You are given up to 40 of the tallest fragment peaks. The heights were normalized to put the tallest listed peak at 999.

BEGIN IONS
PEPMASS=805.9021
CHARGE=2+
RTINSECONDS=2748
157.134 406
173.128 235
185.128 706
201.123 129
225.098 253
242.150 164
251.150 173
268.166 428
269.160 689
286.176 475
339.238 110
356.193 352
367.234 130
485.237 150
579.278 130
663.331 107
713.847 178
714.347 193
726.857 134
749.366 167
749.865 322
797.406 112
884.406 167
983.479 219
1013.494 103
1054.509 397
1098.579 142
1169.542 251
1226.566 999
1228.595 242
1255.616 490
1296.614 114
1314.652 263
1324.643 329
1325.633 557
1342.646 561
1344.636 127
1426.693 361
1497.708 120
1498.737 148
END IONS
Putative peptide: no peptide assigned
Neutral mass: 1609.790 Da

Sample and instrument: Digestion protease: trypsin. Fragmentation was carried out by HCD, with Q Exactive HF as the instrument.